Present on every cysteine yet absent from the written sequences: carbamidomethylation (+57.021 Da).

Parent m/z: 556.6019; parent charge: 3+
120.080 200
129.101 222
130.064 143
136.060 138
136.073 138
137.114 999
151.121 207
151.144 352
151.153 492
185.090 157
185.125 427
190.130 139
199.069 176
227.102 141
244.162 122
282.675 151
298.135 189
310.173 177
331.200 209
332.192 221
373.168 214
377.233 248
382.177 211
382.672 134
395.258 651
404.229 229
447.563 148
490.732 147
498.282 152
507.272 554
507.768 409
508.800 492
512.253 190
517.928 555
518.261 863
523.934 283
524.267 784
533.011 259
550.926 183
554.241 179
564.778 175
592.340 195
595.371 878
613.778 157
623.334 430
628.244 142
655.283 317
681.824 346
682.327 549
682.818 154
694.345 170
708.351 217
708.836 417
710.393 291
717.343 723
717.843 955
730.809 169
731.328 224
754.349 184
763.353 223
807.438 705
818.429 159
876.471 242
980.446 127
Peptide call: K[Label:13C(6)15N(2)]ASFDHS[Phospho]PDSLPLR[Label:13C(6)15N(4)]
ID confidence: confident
Mods: a heavy SILAC label on K1, phosphorylation on S7 and a heavy SILAC label on R14
Calculated mass: 1666.7835 Da
Share of listed intensity explained: 48%
Species: Homo sapiens
Assignments: y(1) (185.125), y(3) (395.258), y(5) (595.371), y(6) (710.393), y(7) (807.438), y(7)^2 (404.229), y(10)^2 (613.778), y(12)^2 (730.809), b(6) (694.345), y(8)-H3PO4 (876.471), y(9)-H3PO4^2 (507.272), y(10)-H3PO4^2 (564.778), y(12)-H3PO4^2 (681.824), y(13)-H3PO4^2 (717.343), b(7)-H3PO4 (763.353), b(7)-H3PO4^2 (382.177), b(11)-H2O^2 (628.244), p-H3PO4^3 (523.934), p-NH3^3 (550.926), internal PDSLPL (623.334), imm(F) (120.080), b(7)-H3PO4^2 13C (382.672), y(9)-H3PO4^2 13C (507.768), y(12)-H3PO4^2 13C (682.327), y(12)-H3PO4^2 13C2 (682.818), y(13)-H3PO4^2 13C (717.843)

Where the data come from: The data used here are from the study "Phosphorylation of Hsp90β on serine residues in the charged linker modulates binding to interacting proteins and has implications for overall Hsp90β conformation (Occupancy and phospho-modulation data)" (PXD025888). The sample comes from Homo sapiens. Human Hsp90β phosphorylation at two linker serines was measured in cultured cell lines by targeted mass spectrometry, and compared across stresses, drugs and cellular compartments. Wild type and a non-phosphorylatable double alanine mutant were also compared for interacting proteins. For these measurements the instrument was Orbitrap Fusion.